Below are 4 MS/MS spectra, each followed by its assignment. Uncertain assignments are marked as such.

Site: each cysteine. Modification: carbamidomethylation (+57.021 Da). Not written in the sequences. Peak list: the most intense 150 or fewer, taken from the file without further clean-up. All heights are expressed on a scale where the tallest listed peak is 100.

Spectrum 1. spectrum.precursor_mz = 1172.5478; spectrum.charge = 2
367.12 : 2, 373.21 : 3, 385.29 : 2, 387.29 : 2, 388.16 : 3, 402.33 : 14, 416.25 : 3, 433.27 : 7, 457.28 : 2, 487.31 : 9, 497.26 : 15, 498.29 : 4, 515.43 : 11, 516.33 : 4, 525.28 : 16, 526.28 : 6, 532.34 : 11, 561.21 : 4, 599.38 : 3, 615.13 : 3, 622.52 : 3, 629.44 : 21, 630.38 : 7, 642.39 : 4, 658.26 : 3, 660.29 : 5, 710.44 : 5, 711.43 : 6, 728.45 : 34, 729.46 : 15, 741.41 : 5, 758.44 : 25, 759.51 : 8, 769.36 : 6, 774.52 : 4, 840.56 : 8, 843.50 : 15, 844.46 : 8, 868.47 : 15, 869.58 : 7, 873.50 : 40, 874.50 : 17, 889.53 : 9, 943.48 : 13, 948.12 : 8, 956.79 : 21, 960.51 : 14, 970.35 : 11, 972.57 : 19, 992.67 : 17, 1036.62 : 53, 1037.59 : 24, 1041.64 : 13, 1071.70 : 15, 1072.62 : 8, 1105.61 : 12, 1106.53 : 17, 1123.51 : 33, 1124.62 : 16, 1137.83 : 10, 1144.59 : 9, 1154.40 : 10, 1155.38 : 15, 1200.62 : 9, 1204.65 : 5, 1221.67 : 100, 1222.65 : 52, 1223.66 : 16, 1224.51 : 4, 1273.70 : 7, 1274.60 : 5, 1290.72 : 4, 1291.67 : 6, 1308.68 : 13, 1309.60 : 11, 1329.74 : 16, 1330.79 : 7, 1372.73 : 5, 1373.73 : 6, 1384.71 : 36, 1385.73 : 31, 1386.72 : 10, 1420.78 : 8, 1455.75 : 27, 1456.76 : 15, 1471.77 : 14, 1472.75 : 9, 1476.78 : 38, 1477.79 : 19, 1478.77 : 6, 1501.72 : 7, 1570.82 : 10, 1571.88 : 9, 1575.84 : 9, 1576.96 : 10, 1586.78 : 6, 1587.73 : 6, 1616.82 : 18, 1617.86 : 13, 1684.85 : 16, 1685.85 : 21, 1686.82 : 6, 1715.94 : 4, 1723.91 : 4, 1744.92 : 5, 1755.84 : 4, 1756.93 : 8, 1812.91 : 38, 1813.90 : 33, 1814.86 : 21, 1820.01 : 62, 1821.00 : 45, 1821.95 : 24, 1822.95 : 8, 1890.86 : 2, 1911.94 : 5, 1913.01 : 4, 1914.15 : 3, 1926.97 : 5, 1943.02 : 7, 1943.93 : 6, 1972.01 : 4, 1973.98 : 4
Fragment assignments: 373.21 [y3], 487.31 [y4], 728.45 [y6], 843.50 [y7], 972.57 [y8], 1071.70 [y9], 1200.62 [y10], 1329.74 [y11], 1476.78 [y12], 1575.84 [y13], 1820.01 [y15], 388.16 [b3], 525.28 [b4], 769.36 [b6], 868.47 [b7], 1144.59 [b9], 1273.70 [b10], 1372.73 [b11], 1501.72 [b12], 1616.82 [b13], 1744.92 [b14], 1972.01 [b16], 710.44 [y6-H2O], 711.43 [y6-NH3], 497.26 [a4], 741.41 [a6], 840.56 [a7], 526.28 [b4 isotope], 729.46 [y6 isotope], 844.46 [y7 isotope], 869.58 [b7 isotope], 1072.62 [y9 isotope], 1274.60 [b10 isotope], 1330.79 [y11 isotope], 1477.79 [y12 isotope], 1576.96 [y13 isotope], 1617.86 [b13 isotope], 1821.00 [y15 isotope]
Suggested sequence: ICNHPFVFEEVEDQINPTR
Chance of being right: 99%

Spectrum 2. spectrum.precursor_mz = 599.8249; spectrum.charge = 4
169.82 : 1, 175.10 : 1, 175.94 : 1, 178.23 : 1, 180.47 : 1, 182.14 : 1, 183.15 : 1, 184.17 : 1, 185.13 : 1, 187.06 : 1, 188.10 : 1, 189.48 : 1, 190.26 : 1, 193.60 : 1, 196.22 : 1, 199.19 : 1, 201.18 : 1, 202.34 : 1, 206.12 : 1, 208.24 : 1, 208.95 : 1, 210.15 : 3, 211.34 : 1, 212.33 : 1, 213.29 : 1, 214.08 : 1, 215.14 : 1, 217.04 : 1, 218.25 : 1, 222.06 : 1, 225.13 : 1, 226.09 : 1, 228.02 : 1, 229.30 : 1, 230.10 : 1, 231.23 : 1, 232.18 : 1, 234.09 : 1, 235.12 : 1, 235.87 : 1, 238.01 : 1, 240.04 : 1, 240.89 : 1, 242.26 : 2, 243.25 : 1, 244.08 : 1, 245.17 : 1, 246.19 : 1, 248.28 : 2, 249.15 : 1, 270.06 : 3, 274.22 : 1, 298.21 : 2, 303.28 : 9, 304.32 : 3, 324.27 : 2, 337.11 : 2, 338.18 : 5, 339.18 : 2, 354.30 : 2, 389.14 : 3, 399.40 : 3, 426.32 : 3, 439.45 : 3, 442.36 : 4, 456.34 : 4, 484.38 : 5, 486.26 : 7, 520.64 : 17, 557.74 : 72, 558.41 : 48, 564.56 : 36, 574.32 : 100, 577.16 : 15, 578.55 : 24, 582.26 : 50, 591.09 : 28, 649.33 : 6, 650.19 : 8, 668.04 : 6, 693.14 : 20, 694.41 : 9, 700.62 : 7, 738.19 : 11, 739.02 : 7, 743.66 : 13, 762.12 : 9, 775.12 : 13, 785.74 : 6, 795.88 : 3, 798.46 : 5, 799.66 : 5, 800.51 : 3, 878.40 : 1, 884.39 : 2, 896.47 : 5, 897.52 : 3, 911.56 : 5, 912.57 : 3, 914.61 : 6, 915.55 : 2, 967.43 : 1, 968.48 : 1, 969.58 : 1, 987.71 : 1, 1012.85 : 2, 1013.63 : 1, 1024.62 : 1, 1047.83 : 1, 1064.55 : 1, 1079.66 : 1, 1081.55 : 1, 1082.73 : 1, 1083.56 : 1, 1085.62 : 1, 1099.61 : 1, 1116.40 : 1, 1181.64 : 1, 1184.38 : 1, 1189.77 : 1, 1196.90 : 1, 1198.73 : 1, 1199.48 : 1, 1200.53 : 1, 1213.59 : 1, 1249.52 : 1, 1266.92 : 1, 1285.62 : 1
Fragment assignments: 303.28 [y2], 649.33 [y11^2+], 693.14 [y12^2+], 743.66 [y13^2+], 738.19 [y19^3+], 762.12 [y20^3+], 426.32 [b4], 798.46 [b7], 911.56 [b8], 694.41 [y18-H2O^3+], 591.09 [b11-H2O^2+ or y10-H2O^2+], 912.57 [b8 isotope]
Suggested sequence: IALQDKEITSVLSNLHESN[Deamidated]KR
Chance of being right: 55%
Not ruled out: IALQDKEITSVLSN[Deamidated]LHESNKR - 35%
The site of the modification is ambiguous.

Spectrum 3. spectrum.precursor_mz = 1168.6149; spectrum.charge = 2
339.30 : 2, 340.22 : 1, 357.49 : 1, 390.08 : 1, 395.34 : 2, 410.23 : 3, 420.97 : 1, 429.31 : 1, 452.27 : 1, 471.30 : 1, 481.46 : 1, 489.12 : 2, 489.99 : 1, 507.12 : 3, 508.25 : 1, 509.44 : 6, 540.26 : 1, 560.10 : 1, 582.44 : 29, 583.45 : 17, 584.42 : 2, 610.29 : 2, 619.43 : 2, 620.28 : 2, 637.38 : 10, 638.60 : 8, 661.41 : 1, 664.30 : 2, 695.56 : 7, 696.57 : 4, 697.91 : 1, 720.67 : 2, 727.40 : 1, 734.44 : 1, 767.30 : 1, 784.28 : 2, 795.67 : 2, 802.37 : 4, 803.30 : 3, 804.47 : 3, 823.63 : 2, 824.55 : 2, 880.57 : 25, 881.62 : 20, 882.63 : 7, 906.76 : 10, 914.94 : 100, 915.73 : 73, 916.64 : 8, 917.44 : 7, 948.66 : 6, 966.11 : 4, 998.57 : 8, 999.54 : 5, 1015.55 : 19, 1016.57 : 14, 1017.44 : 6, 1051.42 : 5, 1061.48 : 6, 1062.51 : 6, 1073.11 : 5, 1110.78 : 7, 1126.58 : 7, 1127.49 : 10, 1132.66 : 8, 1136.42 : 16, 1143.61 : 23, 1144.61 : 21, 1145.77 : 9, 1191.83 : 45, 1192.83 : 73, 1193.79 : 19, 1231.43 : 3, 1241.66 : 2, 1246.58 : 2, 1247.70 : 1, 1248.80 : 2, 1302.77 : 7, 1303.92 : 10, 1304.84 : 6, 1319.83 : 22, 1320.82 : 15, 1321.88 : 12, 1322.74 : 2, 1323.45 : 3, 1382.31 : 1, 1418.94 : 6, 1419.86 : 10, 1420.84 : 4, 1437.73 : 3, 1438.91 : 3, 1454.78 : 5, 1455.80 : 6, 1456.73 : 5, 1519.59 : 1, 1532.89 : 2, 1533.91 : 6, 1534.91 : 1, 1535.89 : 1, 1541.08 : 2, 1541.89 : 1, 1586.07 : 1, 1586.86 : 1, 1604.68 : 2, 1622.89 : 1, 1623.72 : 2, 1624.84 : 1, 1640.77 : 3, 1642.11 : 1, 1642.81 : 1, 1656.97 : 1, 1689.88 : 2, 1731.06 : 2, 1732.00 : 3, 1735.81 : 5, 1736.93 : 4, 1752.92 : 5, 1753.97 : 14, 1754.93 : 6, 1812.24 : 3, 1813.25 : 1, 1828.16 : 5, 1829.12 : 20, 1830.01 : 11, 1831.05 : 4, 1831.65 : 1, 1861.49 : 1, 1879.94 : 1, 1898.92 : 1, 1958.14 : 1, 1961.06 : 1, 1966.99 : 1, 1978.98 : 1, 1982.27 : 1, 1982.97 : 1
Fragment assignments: 582.44 [y5], 695.56 [y6], 880.57 [y8], 1191.83 [y11], 1319.83 [y12], 1418.94 [y13], 1533.91 [y14], 1732.00 [y16], 1829.12 [y17], 914.94 [y17^2+], 1051.42 [y20^2+], 802.37 [b8], 917.44 [b9], 1016.57 [b10], 1144.61 [b11], 1455.80 [b14], 1640.77 [b16], 1753.97 [b17], 1302.77 [y12-NH3], 998.57 [b10-H2O], 1126.58 [b11-H2O], 1127.49 [b11-NH3], 1437.73 [b14-H2O], 696.57 [y6 isotope], 1017.44 [b10 isotope], 1145.77 [b11 isotope], 1320.82 [y12 isotope], 1438.91 [b14-H2O isotope], 1456.73 [b14 isotope], 1534.91 [y14 isotope], 1754.93 [b17 isotope], 1830.01 [y17 isotope]
Suggested sequence: SM[Oxidation]SGQPPTN[Deamidated]VQPTIGQLPQLPK as its M+1 isotope
Chance of being right: 85%
Not ruled out: SM[Oxidation]SGQPPTNVQ[Deamidated]PTIGQLPQLPK as its M+1 isotope - 5%

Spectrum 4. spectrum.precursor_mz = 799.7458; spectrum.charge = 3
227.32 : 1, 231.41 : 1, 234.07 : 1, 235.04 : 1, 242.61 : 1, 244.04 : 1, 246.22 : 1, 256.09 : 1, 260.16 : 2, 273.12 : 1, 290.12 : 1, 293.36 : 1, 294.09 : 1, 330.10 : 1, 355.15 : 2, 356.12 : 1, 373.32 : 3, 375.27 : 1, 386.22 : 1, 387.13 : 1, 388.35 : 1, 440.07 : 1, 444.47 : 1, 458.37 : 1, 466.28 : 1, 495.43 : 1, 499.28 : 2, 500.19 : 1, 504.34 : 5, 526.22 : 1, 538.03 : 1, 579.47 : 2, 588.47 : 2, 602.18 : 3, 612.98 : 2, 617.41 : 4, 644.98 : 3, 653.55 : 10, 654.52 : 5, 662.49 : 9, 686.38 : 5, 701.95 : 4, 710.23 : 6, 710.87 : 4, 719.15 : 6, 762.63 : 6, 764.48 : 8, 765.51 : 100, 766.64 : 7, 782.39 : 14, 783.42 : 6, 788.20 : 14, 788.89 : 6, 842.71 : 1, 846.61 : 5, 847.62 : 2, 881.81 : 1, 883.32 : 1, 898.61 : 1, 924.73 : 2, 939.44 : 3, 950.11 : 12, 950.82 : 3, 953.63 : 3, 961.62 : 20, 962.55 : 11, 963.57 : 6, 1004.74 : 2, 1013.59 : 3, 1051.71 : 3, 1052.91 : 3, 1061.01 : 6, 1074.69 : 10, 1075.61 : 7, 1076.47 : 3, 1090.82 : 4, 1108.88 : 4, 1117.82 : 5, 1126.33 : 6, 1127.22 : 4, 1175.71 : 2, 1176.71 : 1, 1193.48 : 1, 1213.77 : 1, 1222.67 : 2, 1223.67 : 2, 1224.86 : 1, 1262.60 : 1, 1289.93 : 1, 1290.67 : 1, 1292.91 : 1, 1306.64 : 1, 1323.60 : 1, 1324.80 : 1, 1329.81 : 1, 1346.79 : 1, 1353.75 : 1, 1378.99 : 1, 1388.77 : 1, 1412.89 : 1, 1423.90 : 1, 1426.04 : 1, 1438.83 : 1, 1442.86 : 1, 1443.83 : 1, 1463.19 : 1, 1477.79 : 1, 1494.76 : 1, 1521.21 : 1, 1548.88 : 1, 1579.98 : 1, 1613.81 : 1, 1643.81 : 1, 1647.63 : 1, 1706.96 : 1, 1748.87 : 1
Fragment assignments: 1175.71 [y11], 588.47 [y11^2+], 644.98 [y12^2+], 373.32 [b3], 719.15 [b13^2+], 846.61 [b16^2+], 355.15 [b3-H2O], 788.89 [b15-H2O^2+], 953.63 [b18-H2O^2+], 1176.71 [y11 isotope]
Suggested sequence: MIQNSAGYRSLNTASPMTVQVK as its M+1 isotope
Chance of being right: 65%

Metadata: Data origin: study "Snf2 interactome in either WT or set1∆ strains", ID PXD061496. Source organism: Saccharomyces cerevisiae. The proteins had been digested by trypsin. Measurements were performed with Orbitrap Fusion as the instrument. Fragments were measured at unit resolution, so match them within 0.5 m/z.